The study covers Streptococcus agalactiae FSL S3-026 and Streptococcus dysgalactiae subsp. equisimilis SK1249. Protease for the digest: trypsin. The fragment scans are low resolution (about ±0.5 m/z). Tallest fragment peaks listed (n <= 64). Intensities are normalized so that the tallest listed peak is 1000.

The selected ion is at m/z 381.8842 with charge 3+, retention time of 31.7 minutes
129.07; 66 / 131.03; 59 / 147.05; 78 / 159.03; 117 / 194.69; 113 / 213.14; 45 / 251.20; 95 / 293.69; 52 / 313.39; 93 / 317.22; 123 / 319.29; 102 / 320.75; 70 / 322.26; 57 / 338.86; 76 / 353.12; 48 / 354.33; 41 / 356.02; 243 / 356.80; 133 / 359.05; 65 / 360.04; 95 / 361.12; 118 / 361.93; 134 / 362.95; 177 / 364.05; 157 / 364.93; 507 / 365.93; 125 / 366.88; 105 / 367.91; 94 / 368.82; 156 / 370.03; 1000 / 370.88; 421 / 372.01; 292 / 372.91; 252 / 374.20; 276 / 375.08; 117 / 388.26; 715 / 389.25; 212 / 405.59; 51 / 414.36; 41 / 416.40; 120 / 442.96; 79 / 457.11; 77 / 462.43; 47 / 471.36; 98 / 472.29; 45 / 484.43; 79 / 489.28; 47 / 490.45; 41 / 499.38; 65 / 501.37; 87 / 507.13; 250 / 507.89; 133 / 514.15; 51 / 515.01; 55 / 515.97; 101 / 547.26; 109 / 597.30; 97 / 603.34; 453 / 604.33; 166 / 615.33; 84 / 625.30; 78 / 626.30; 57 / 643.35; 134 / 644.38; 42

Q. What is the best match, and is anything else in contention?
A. IKDDNGIAAVK - 99%

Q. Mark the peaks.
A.
388.26  y4
389.25  y4 isotope
643.35  b6
317.22  y3
515.97  y10++
251.20  y5++
501.37  y5
147.05  y1
625.30  b6-H2O
129.07  y1-H2O
499.38  b10++
322.26  b6++
293.69  b5++
644.38  b6 isotope
414.36  b8++

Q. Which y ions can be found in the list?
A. y1, y3, y4, y5 and y10.

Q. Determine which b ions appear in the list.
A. b5, b6, b8 and b10.

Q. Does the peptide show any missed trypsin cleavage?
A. The number of missed sites is 1: after K2.